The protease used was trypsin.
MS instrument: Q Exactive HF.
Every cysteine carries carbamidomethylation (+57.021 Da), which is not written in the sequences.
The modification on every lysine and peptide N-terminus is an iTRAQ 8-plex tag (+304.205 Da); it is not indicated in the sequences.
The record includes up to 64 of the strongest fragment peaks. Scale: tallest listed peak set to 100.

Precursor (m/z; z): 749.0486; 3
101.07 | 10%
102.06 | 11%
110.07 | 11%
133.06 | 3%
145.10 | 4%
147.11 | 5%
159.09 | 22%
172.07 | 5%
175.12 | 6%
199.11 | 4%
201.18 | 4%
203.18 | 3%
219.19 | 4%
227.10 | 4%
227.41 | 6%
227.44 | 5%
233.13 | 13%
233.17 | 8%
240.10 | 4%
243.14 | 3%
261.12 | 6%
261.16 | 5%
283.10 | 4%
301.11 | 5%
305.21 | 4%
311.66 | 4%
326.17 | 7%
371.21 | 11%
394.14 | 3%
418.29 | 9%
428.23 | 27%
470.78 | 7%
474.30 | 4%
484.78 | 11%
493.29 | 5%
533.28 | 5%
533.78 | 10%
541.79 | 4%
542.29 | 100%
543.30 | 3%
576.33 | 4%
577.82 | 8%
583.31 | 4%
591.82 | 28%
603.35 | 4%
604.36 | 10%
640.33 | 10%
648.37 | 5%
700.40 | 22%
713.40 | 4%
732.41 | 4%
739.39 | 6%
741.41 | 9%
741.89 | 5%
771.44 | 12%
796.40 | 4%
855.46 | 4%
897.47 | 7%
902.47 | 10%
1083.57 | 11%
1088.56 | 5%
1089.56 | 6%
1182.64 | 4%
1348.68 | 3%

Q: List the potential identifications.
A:
1. STM[Oxidation]VGTPYWMAPEVVTR | 99%

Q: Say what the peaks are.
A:
ion	m/z
y1 +R	175.12
y4 +VVT	474.30
y5 +E	603.35
y6 +P	700.40
y7 +A	771.44
y8 +M	902.47
y9 +W	1088.56
y11 +PY	1348.68
b2 +ST	493.29
b3 +M[Oxidation]	640.33
b4 +V	739.39
b6 +GT	897.47
b3-CH4SO	576.33
int. PEV	326.17
immonium E	102.06
immonium W	159.09
y9 isotope	1089.56

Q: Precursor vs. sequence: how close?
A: theoretical_mz=749.0481; error=+0.6 ppm.

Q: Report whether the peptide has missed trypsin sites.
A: Missed sites: 0.